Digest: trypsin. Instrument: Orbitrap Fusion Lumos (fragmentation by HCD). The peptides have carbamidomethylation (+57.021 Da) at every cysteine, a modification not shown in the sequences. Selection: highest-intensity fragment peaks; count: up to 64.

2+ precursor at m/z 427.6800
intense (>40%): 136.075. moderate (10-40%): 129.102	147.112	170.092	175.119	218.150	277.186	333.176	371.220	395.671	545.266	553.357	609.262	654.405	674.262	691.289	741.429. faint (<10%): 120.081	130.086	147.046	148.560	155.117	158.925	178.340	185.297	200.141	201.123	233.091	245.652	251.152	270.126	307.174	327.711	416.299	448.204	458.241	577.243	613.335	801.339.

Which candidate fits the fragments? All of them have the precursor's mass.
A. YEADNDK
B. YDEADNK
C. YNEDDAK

It is C, YNEDDAK. A count of matched b and y ions gives 2 for A, 2 for B and 6 for C.

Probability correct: 99%
Identified fragments:
136.08	imm Y
129.10	y1-H2O+
147.11	y1+
691.29	y6+
218.15	y2+
333.18	y3+
674.26	y6-NH3+
130.09	y1-NH3+
448.20	y4+
577.24	y5+
201.12	y2-NH3+
200.14	y2-H2O+